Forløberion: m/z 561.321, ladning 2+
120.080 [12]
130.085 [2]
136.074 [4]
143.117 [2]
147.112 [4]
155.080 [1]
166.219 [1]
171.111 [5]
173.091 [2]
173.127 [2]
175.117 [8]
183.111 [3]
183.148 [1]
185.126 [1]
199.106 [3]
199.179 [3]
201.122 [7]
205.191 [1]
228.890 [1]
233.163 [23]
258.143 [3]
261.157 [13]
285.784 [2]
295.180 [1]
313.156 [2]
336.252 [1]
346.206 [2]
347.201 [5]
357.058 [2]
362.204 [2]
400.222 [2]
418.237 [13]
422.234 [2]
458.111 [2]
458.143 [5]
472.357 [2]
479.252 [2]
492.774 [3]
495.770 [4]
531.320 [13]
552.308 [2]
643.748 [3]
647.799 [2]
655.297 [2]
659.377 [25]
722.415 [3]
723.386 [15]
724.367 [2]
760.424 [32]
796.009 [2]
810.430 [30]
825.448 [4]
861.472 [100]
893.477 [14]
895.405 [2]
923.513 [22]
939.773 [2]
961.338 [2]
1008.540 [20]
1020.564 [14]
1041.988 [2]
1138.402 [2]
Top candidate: IFTTQLATAR, 0.99
Modifications: none
Formula: C50H84N14O15
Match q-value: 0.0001
Observed mass: 1120.627 Da
Peaks accounted for: 120.080 is imm(F), 155.080 is internal-AT-H2O, 173.091 is internal-AT, 175.117 is y1, 185.126 is internal-LA, 233.163 is a2, 261.157 is b2, 347.201 is y3, 362.204 is b3, 400.222 is y4-H2O, 418.237 is y4, 422.234 is y8-H2O 2+, 495.770 is y9-H2O 2+, 531.320 is y5, 552.308 is precursor-H2O 2+, 659.377 is y6, 760.424 is y7, 861.472 is y8, 1008.540 is y9

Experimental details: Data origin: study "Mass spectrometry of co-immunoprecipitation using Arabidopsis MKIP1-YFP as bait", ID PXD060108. The analysed material came from Arabidopsis thaliana. Sample conditions: strain: Col-0; extract: anti-YFP co-immunoprecipitate. Digestion enzyme: trypsin. The experiment used Q Exactive as its mass spectrometer. The software merged each recognised isotope cluster into one peak at charge 1.